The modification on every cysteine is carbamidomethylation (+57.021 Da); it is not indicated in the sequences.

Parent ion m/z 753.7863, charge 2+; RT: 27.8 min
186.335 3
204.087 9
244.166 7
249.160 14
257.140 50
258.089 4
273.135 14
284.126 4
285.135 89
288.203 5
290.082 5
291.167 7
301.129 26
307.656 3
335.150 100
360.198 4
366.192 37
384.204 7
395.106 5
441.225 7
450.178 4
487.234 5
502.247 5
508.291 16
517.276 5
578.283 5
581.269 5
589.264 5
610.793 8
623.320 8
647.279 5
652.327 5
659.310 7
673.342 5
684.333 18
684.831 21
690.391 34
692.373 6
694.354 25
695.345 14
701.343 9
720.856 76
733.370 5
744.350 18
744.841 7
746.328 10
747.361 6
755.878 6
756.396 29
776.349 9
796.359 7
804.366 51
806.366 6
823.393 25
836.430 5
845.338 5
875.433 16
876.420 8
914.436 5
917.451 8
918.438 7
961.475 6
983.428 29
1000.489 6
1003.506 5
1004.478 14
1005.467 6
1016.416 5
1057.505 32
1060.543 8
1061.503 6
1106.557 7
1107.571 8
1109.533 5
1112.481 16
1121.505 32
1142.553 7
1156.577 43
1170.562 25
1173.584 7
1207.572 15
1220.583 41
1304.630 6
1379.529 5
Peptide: M[+15.9949]SCECEADGYIR
Estimated confidence: fairly confident, 90%
Formula: C58H91N17O24S3
Theoretical neutral mass: 1505.5585 Da
Precursor error: -0.3 ppm
Share of listed intensity explained: 11%
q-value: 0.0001
Source protein: UL16-binding protein 3 (ULBP3, Q9BZM4)
Location: 126-137
Species: Homo sapiens
Residues whose order the peaks leave open: M1-C3, G9-Y10, I11-R12
Peaks accounted for: 983.43 -> y8 | 694.35 -> y6 | 823.39 -> y7 | 1112.48 -> y9 | 508.29 -> y4 | 623.32 -> y5 | 806.37 -> y7-NH3 | 395.11 -> b3 | 288.20 -> y2
Likely also present: HFVGM[+15.9949]LPEKDCR [z=2] - 285.14 -> b2 | 335.15 -> y2 | 384.20 -> b3 | 441.23 -> b4 | 450.18 -> y3 | 701.34 -> b6 | 804.37 -> y6 | 917.45 -> y7 | 1121.51 -> y9 | 1170.56 -> b10 | 1220.58 -> y10

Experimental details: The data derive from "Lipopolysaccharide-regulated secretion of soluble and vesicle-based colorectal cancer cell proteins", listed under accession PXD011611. The biological source of the sample is Homo sapiens. Sample conditions: health: colorectal cancer. Protease for the digest: trypsin. Instrument: Q Exactive; fragmentation: HCD.